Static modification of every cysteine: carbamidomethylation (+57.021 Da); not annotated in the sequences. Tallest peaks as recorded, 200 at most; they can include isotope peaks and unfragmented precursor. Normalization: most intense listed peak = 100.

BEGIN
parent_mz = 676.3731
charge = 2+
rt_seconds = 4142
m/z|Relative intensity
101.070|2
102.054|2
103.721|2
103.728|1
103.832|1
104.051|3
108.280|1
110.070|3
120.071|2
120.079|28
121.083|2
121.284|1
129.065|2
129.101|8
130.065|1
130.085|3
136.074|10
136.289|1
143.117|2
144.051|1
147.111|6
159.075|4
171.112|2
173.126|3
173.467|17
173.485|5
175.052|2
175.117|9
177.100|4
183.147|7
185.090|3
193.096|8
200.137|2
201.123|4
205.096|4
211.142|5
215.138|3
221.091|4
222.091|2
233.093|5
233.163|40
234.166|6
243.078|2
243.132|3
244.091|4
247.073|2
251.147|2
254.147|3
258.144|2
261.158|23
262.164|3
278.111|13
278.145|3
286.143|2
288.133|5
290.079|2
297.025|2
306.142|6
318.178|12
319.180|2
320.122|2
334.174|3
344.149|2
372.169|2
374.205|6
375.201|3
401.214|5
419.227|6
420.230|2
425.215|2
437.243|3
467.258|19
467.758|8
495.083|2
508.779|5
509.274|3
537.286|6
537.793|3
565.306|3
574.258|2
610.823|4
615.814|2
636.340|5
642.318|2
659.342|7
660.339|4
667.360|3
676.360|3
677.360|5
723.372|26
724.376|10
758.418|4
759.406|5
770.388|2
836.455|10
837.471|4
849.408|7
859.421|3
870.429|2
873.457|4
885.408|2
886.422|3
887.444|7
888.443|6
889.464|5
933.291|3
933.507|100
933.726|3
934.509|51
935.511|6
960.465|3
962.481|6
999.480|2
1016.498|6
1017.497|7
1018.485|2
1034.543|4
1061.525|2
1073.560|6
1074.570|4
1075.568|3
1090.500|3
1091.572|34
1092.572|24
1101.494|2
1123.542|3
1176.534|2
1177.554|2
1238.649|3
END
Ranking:
* LFGTPISAQYVR (prob. 0.99)
Modifications: none | Chemical formula: C63H98N16O17 | Error: +1.5 ppm | Explained intensity: 65% | Bond coverage: 10 of 11 | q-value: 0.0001 | Measured neutral mass: 1350.732 Da | Residues the ladder does not order: Y10-V11
Fragment matches: Q immonium 101.070, F immonium 120.079, F immonium isotope 121.083, Y immonium 136.074, GT internal 159.075, IS-CO internal 173.126, y1 175.117, FG-CO internal 177.100, PI-CO internal 183.147, IS internal 201.123, FG internal 205.096, PI internal 211.142, a2 233.163, a2 isotope 234.166, b2 261.158, b2 isotope 262.164, FGT-H2O internal 288.133, FGT internal 306.142, b3 318.178, b3 isotope 319.180, b4-H2O 401.214, b4 419.227, b4 isotope 420.230, y3 437.243, y8++ 467.258, y8++ isotope 467.758, y9-H2O++ 508.779, y10-H2O++ 537.286, y4 565.306, y11-H2O++ 610.823, y5 636.340, precursor-H2O++ 667.360, y6 723.372, y6 isotope 724.376, y7 836.455, y8 933.507, y8 isotope 934.509, y8 2nd isotope 935.511, y9 1034.543, b10-NH3 1061.525, y10-H2O 1073.560, y10-H2O isotope 1074.570, y10-H2O 2nd isotope 1075.568, y10 1091.572, y10 isotope 1092.572, y11 1238.649

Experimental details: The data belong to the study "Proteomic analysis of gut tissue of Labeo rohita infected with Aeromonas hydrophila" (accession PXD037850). Derived from Labeo rohita. Conditions of this sample: material: intestine tissue; treatment: vehicle (PBS injection); time: 48 hours post infection. Enzymatic digestion was performed using trypsin. Tandem mass spectra were obtained on Orbitrap Fusion by means of HCD fragmentation.